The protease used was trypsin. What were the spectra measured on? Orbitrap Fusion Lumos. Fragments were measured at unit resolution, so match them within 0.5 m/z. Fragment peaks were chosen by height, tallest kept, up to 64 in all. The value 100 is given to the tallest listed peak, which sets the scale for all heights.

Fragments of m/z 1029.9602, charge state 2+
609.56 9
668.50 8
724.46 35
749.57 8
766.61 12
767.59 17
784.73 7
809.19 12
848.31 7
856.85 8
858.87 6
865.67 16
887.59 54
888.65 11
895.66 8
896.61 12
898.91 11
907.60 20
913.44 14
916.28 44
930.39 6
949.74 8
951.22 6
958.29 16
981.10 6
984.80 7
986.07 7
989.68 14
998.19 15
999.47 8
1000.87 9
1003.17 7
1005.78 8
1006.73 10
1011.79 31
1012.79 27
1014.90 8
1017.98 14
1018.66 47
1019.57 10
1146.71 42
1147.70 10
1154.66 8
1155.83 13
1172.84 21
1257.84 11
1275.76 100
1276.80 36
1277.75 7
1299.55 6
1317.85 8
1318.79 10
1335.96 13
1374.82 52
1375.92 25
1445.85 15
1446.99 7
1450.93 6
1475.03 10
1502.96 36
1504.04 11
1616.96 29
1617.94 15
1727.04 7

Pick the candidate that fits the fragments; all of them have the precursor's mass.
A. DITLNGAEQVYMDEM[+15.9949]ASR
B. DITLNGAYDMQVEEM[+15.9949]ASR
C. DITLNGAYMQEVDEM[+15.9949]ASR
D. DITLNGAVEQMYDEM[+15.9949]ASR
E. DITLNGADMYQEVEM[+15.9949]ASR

D fits best. Matching the b and y ions to the spectrum gives 13 for A, 11 for B, 13 for C, 19 for D and 10 for E.

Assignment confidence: 0.99
Annotated peaks:
* 609.56 = y5
* 668.50 = b7-NH3
* 724.46 = y6
* 766.61 = b8-H2O
* 767.59 = b8-NH3
* 784.73 = b8
* 809.19 = y14^2+
* 865.67 = y15^2+
* 887.59 = y7
* 888.65 = y7 isotope
* 895.66 = b9-H2O
* 896.61 = b9-NH3
* 916.28 = y16^2+
* 1018.66 = y8
* 1019.57 = y8 isotope
* 1146.71 = y9
* 1147.70 = y9 isotope
* 1155.83 = b11-NH3
* 1172.84 = b11
* 1275.76 = y10
* 1276.80 = y10 isotope
* 1317.85 = b12-H2O
* 1318.79 = b12-NH3
* 1335.96 = b12
* 1374.82 = y11
* 1375.92 = y11 isotope
* 1445.85 = y12
* 1446.99 = y12 isotope
* 1450.93 = b13
* 1502.96 = y13
* 1504.04 = y13 isotope
* 1616.96 = y14
* 1617.94 = y14 isotope
* 1727.04 = b15